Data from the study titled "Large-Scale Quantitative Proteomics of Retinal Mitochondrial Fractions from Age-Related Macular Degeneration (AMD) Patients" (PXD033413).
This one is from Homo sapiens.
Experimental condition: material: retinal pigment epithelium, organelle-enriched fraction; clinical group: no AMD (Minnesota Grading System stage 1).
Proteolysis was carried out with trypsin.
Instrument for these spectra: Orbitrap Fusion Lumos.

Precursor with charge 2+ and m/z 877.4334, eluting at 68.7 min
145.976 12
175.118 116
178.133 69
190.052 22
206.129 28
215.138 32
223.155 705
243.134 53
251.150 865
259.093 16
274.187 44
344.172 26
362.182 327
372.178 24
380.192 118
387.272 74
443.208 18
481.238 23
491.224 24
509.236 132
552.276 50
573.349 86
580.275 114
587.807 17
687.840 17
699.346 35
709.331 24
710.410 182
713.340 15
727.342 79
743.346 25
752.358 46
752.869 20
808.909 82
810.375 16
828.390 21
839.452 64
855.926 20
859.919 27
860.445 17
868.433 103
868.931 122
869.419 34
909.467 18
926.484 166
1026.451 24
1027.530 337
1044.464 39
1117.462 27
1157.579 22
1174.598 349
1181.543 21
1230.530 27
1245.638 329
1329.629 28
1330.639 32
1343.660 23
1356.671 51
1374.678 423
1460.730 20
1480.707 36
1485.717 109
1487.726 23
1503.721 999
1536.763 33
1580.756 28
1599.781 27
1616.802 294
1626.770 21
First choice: HLEEAFTSEHWLVR
Estimated probability: 0.99
Chemical formula: C80H116N22O23
Share of listed intensity explained: 91%
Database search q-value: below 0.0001
Measured neutral mass: 1752.852 Da
Order taken from the database: none
Peak identities:
ion	m/z
y1	175.118
y2	274.187
y3	387.272
y4	573.349
y5	710.410
y6	839.452
y7	926.484
y8	1027.530
y9	1174.598
y9++	587.807
y10	1245.638
y11	1374.678
y11++	687.840
y12	1503.721
y12++	752.358
y13	1616.802
y13++	808.909
b2	251.150
b3	380.192
b4	509.236
b5	580.275
b6	727.342
b7	828.390
b9	1044.464
y7-NH3	909.467
y9-NH3	1157.579
y11-H2O	1356.671
y12-H2O	1485.717
y13-NH3	1599.781
b3-H2O	362.182
b4-H2O	491.224
b6-H2O	709.331
b7-H2O	810.375
b9-H2O	1026.451
a2	223.155
a4	481.238
a5	552.276
a6	699.346
p-H2O++	868.433
p-NH3++	868.931
LE-CO internal	215.138
LE internal	243.134
EE internal	259.093
LEE internal	372.178